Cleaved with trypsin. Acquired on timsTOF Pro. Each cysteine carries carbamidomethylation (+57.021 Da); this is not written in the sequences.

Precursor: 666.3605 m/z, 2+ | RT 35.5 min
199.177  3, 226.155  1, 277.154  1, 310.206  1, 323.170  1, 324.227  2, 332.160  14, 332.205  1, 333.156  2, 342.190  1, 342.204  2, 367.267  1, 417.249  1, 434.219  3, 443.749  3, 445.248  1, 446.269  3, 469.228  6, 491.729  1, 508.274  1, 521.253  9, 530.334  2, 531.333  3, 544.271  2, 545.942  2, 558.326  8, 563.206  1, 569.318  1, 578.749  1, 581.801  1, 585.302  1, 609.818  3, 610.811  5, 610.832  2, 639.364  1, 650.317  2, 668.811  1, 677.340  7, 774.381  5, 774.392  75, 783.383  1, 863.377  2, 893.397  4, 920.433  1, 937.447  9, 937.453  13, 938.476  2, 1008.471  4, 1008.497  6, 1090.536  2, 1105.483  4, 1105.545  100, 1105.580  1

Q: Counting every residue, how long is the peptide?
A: 12 residues in total.

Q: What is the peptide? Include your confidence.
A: LLPAYPGVSMQR (99%)

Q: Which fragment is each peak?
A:
mz,ion
199.18,a2
324.23,b3
332.16,int(PAY)
434.22,y3
469.23,y8²⁺
521.25,y4
530.33,a5
544.27,y10-H2O²⁺
558.33,b5
585.30,int(PAYPGV)
609.82,y11²⁺
677.34,y6
774.39,y7
920.43,y8-NH3
937.45,y8
1008.50,y9
1105.55,y10

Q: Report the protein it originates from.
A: Phosphoglycerate kinase (pgk, B8H4J9), residues 162 to 173.

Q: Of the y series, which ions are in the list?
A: y3, y4, y6, y7, y8, y9, y10 and y11.